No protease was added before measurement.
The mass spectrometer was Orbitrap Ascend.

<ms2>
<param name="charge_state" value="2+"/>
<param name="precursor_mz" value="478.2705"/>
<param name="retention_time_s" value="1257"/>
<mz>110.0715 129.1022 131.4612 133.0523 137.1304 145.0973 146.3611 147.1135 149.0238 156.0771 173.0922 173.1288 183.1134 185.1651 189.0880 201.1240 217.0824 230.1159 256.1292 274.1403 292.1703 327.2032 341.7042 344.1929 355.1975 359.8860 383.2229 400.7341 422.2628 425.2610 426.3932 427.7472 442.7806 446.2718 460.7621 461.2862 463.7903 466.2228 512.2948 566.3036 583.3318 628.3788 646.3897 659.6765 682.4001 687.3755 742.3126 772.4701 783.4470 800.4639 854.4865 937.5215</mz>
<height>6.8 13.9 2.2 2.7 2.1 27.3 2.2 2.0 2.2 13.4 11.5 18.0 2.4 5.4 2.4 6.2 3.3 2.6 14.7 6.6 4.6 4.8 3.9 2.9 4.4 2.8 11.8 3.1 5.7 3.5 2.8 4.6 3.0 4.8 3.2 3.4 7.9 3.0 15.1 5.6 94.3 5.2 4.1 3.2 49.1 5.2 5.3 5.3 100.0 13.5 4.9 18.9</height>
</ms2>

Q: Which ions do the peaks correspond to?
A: Imm-H 110.0715, a2 145.0973, y1 156.0771, b2 173.0922, int(TV-CO) 173.1288, int(TV-H2O) 183.1134, int(TV) 201.1240, b3-H2O 256.1292, b3 274.1403, y5^2+ 292.1703, y6^2+ 341.7042, b7^2+ 344.1929, b4-H2O 355.1975, y7-H2O^2+ 383.2229, b8^2+ 400.7341, y3 425.2610, y8^2+ 427.7472, y4 512.2948, y5-NH3 566.3036, y5 583.3318, y6 682.4001, b7 687.3755, a8 772.4701, y7 783.4470, b8 800.4639, y8 854.4865

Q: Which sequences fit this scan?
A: TATVASRIH (prob. 0.99)

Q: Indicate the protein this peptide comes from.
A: Signal peptide peptidase-like 3 (SPPL3, Q8TCT6), residues 328 to 336.